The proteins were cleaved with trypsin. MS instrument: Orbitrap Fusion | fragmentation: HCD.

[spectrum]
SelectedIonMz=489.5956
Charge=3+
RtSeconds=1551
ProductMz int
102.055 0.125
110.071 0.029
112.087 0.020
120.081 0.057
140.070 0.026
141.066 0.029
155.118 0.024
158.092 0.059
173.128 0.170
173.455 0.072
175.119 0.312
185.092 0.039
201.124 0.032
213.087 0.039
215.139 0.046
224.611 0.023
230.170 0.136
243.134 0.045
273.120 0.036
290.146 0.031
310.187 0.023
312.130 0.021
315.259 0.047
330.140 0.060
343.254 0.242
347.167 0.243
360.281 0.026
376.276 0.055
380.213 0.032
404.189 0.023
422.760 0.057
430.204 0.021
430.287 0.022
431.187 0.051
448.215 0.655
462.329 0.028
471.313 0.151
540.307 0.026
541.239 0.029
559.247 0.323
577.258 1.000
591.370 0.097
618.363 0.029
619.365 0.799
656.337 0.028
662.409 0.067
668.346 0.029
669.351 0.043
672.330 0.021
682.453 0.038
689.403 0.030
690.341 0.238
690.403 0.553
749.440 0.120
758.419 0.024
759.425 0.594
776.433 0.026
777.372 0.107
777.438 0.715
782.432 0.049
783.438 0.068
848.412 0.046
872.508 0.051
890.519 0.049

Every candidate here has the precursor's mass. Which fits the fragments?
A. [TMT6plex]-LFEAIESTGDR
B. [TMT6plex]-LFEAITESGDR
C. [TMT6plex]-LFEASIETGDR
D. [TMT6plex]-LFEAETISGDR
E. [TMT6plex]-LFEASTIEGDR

The answer is C. b and y ion matches: 10 for A, 8 for B, 14 for C, 8 for D and 10 for E.

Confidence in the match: 0.99
Matched peaks:
102.055	immonium E
112.087	immonium R-NH3
120.081	immonium F
158.092	y(1)-NH3
173.128	SI-CO internal
175.119	y(1)
201.124	SI internal
215.139	IE-CO internal
224.611	y(4)++
230.170	whole tag
243.134	IE internal
273.120	y(2)-NH3
290.146	y(2)
315.259	a(1)
330.140	y(3)-NH3
343.254	b(1)
347.167	y(3)
430.204	y(4)-H2O
431.187	y(4)-NH3
448.215	y(4)
462.329	a(2)
559.247	y(5)-H2O
577.258	y(5)
591.370	a(3)
619.365	b(3)
662.409	a(4)
672.330	y(6)-H2O
690.341	y(6)
690.403	b(4)
749.440	a(5)
759.425	b(5)-H2O
777.372	y(7)
777.438	b(5)
848.412	y(8)
872.508	b(6)-H2O
890.519	b(6)